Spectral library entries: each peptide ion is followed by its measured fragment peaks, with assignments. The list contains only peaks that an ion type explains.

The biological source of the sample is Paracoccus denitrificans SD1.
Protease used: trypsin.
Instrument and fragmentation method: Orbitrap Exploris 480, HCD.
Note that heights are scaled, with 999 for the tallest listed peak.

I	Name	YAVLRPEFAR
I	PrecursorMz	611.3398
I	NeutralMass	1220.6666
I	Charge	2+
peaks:
[86.097]=716 <imm. L/I>
[112.087]=147 <imm. R-NH3>
[120.081]=152 <imm. F>
[136.076]=763 <imm. Y>
[158.093]=149 <y1-NH3>
[175.119]=999 <y1>
[207.112]=377 <a2>
[235.107]=781 <b2>
[334.176]=277 <b3>
[393.226]=273 <y3>
[602.829]=186 <parent-NH3^2>
[603.357]=230 <b5>
[619.320]=612 <y5>
[758.394]=246 <y6-NH3>
[829.459]=260 <b7>
[871.472]=411 <y7-NH3>
[970.543]=241 <y8-NH3>
[1019.564]=219 <a9>
[1041.590]=203 <y9-NH3>
[1047.560]=263 <b9>
ID confidence: 0.99

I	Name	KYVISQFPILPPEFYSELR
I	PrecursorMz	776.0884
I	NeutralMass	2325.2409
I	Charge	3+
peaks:
[175.119]=88 <y1>
[183.149]=100 <internal-PI-CO>
[199.107]=36 <internal-PE-CO>
[211.144]=68 <internal-PI>
[227.102]=48 <internal-PE>
[288.202]=110 <y2>
[324.156]=35 <internal-PPE>
[324.227]=43 <internal-PIL>
[482.266]=64 <b8^2>
[504.319]=42 <b4>
[520.756]=190 <y8^2>
[569.282]=999 <y9^2>
[667.346]=47 <y5>
[719.411]=97 <b6>
[814.405]=141 <y6>
[866.476]=317 <b7>
[943.450]=93 <y7>
[1040.504]=470 <y8>
[1076.611]=279 <b9>
[1137.557]=829 <y9>
[1161.705]=43 <a10>
[1189.697]=214 <b10>
[1250.637]=59 <y10>
ID confidence: 0.99

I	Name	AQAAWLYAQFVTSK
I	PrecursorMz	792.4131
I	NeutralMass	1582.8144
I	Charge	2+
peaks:
[129.102]=120 <y1-H2O>
[136.076]=184 <imm. Y>
[147.113]=88 <y1>
[159.092]=279 <imm. W>
[183.076]=300 <b2-NH3>
[200.103]=958 <b2>
[234.145]=101 <y2>
[254.114]=77 <b3-NH3>
[258.124]=93 <internal-AW>
[271.140]=999 <b3>
[314.183]=75 <a4>
[325.150]=146 <b4-NH3>
[329.160]=186 <internal-AAW>
[335.192]=250 <y3>
[342.177]=319 <b4>
[363.166]=69 <internal-YAQ>
[434.261]=128 <y4>
[442.243]=89 <internal-AAWL>
[500.263]=96 <a5>
[528.259]=131 <b5>
[581.331]=154 <y5>
[641.339]=85 <b6>
[709.386]=156 <y6>
[780.424]=350 <y7>
[804.402]=70 <b7>
[943.489]=659 <y8>
[1056.571]=570 <y9>
[1242.650]=417 <y10>
[1313.688]=202 <y11>
[1384.729]=238 <y12>
ID confidence: 0.99